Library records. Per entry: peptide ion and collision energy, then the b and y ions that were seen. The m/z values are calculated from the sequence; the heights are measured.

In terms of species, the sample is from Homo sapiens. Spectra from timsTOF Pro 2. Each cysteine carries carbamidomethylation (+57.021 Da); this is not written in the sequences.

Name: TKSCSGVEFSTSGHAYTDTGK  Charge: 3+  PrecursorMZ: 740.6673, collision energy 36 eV
230.150 60 b2
305.182 43 y3
317.182 42 b3
420.209 21 y4
425.192 29 b8++
446.712 69 y8++
475.222 42 y9++
477.213 11 b4
518.738 21 y10++
521.257 68 y5
542.242 18 b10++
621.266 38 b6
684.320 47 y6
720.334 53 b7
733.322 29 b14++
755.357 46 y7
800.368 45 y15++
849.377 26 b8
850.373 18 b16++
872.395 42 y17++
949.437 20 y9
952.410 8 y18++
958.410 27 b18++
995.926 100 y19++
996.445 27 b9
1036.469 8 y10
1083.478 36 b10
1137.517 28 y11
1224.549 39 y12

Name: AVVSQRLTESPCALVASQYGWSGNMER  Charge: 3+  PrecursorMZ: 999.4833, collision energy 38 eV
304.162 67 y2
435.202 49 y3
536.293 74 b10++
606.266 51 y5
641.373 29 b6
693.298 81 y6
693.299 100 y12++
700.354 92 b13++
756.896 29 b14++
806.430 15 b15++
841.948 73 b16++
855.505 66 b8
879.378 48 y7
885.464 30 b17++
936.399 58 y8
949.494 32 b18++
963.435 69 y17++
984.547 71 b9
1031.025 82 b19++
1059.536 66 b20++
1071.579 66 b10
1099.463 30 y9
1121.996 92 y20++
1196.092 32 b22++
1227.521 15 y10
1281.624 36 b24++
1314.553 64 y11
1385.590 47 y12
1484.659 15 y13
1611.852 34 b15
1682.889 52 b16

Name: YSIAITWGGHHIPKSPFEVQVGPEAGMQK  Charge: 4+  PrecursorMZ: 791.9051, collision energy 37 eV
251.103 47 b2
364.187 12 b3
380.687 100 y7++
406.212 28 y3
409.197 28 y8++
435.224 42 b4
458.731 11 y9++
463.233 44 y4
534.270 34 y5
548.308 25 b5
612.301 53 b11++
649.356 56 b6
663.313 30 y6
668.844 26 b12++
760.366 52 y7
817.387 57 y8
866.440 44 y16++
873.460 43 b16++
914.967 26 y17++
916.456 30 y9
946.994 66 b17++
971.509 87 y18++
1011.515 12 b18++
1044.514 12 y10
1061.049 53 b19++
1108.568 25 y20++
1125.079 60 b20++
1143.583 30 y11
1174.613 25 b21++
1272.625 12 y12
1336.680 26 b12
1351.690 27 b25++
1365.695 11 y25++
1419.694 60 y13
1509.750 25 b28++
1603.778 28 y15

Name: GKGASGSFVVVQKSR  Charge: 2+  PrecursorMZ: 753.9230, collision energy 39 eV
390.246 100 y3
401.214 70 b5
458.236 62 b6
518.305 45 y4
545.268 24 b7
617.373 45 y5
692.336 54 b8
716.441 61 y6
791.405 57 b9
815.510 53 y7
962.578 59 y8
989.541 12 b11
1049.610 11 y9
1106.632 57 y10
1117.600 24 b12
1193.664 12 y11
1245.695 15 b13
1264.701 37 y12
1321.722 39 y13

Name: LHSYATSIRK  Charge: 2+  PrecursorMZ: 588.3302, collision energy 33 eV
251.150 41 b2
338.182 100 b3
501.246 27 b4
604.378 41 y5
673.330 24 b6
675.415 21 y6
838.478 76 y7
925.510 64 y8

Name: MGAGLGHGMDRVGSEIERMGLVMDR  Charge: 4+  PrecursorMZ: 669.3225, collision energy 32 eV
189.069 34 b2
260.106 30 b3
317.128 19 b4
411.204 32 y7++
421.186 22 y3
430.212 18 b5
489.255 81 y8++
520.255 35 y4
542.245 100 b11++
610.318 24 y10++
624.292 21 b7
718.355 59 y12++
728.327 18 b15++
746.866 49 y13++
796.400 19 y14++
849.390 40 b17++